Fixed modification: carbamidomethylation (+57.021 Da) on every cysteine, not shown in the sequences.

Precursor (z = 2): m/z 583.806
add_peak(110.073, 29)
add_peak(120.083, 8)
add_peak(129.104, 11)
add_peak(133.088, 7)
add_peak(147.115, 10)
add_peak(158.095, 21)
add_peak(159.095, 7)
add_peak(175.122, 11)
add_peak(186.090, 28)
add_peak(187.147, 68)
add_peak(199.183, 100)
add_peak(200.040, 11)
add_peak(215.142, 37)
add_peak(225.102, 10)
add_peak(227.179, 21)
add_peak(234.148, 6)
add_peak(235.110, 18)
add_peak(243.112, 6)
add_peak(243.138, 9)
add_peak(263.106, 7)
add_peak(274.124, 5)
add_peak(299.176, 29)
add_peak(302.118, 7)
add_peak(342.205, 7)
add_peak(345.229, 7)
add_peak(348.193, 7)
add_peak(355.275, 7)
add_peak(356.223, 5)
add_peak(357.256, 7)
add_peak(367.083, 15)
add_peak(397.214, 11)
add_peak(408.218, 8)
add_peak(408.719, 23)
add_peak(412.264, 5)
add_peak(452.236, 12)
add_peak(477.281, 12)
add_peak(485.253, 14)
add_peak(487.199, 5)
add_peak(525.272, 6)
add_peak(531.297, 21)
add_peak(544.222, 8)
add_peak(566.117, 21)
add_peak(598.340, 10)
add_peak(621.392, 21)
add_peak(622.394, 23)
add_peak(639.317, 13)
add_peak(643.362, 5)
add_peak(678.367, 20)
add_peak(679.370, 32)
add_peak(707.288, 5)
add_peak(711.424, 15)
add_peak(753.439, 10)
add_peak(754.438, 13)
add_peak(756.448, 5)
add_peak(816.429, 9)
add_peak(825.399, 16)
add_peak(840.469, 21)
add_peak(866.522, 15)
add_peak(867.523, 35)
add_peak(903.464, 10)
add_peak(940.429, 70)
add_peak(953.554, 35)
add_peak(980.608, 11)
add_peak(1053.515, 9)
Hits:
1) LIDWNQYSK, probability 99%
Molecular formula: C54H79N13O16
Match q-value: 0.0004
Measured neutral mass: 1165.597 Da
Stretches of unproven order: none
Peak annotations:
147.115 → y1 +K
234.148 → y2 +S
397.214 → y3 +Y
525.272 → y4 +Q
639.317 → y5 +N
825.399 → y6 +W
940.429 → y7 +D
1053.515 → y8 +I
227.179 → b2 +LI
342.205 → b3 +D
129.104 → y1-18
199.183 → a2
544.222 → int DWNQ
159.095 → W immonium
Another precursor seems to contribute: TIIELIHSGGK [z=2] - b2 215.142, y4 348.193, y5 485.253, y6 598.340, y7 711.424, y8 840.469, y9 953.554

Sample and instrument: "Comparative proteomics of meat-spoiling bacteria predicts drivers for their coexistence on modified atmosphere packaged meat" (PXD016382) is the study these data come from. Recorded for this sample: material: bacterial cells; medium: meat simulation medium; time: exponential growth phase. The digestion used trypsin. Fragmentation was carried out by HCD, with Q Exactive HF-X as the instrument.